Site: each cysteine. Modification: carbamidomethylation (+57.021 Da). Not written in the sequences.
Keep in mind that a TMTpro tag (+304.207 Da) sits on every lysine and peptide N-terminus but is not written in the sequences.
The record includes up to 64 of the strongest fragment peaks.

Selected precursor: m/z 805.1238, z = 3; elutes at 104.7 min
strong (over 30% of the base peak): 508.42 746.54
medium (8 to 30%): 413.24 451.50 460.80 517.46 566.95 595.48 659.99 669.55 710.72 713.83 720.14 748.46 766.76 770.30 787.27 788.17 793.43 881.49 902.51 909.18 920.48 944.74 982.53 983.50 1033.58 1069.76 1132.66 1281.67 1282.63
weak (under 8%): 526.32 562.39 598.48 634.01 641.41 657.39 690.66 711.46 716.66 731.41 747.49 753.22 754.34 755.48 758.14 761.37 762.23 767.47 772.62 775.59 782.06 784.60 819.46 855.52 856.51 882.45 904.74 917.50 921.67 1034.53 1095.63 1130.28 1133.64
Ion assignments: 413.24 = y3, 526.32 = y4, 881.49 = y8, 982.53 = y9, 1095.63 = y10, 1281.67 = y12, 641.41 = y12++, 562.39 = b3, 748.46 = b4, 819.46 = b5, 920.48 = b6, 1033.58 = b7, 517.46 = b7++, 1132.66 = b8, 566.95 = b8++, 595.48 = b9++, 659.99 = b10++, 944.74 = b16++, 1069.76 = b18++, 917.50 = y17-H2O++, 902.51 = b6-H2O, 508.42 = b7-H2O++ or y4-H2O, 793.43 = y7-NH3 or b13-H2O++, 882.45 = y8 iso1, 921.67 = b6 iso1, 983.50 = y9 iso1, 1034.53 = b7 iso1, 1133.64 = b8 iso1, 1282.63 = y12 iso1
Plausible peptides: {"SLGWATLVGEITAGNLLHTR": 0.99}
Mods: only the fixed ones | Chemical formula: C102[13C]7H178N28[15N]2O31 | Precursor error: +1.9 ppm | Explained intensity: 49% | Bonds covered: 13 of 19 | From protein: Retinol-binding protein 3 (RBP3, P10745) | Protein positions: 558-577 | Observed mass: 2412.350 Da | Specificity: one end was not made by the enzyme | Order taken from the database: S1-G3, A13-L16, T19-R20

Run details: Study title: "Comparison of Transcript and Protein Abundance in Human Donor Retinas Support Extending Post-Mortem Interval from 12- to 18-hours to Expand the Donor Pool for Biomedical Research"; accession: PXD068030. This sample is of Homo sapiens origin. Sample conditions: material: retina (macular punch inferior to fovea); mixed in multiplex: post-mortem interval 12 h and 18 h, 7 donors; fraction: high pH fraction 35% acetonitrile. The digestion used trypsin. Acquisition: CID on Orbitrap Eclipse. Expect fragment mass errors of up to 0.5 m/z.